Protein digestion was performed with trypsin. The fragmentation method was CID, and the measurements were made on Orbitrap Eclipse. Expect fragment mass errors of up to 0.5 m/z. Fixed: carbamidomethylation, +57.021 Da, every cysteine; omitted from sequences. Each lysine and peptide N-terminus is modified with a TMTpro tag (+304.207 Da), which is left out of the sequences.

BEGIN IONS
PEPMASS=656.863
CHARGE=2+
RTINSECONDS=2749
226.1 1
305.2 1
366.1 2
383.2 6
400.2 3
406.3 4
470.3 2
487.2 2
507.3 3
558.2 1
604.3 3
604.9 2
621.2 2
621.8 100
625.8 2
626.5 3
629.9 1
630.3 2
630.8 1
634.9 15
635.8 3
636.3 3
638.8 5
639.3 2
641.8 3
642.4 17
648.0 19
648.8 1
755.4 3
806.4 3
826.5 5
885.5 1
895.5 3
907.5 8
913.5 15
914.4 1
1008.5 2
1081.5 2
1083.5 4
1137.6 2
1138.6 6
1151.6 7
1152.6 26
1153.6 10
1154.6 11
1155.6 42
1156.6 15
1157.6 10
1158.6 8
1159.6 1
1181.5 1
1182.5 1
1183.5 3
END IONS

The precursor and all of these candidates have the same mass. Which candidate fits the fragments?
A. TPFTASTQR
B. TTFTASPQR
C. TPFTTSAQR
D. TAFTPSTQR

B - TTFTASPQR.

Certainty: confident
Ions assigned:
383.2 y3-NH3
400.2 y3
406.3 b1
487.2 y4
507.3 b2
626.5 a3
636.3 b3-H2O
642.4 y6-NH3
648.0 prec-H2O++
755.4 b4
806.4 y7
826.5 b5
895.5 b6-H2O
907.5 y8
913.5 b6
914.4 b6 iso1
1138.6 b8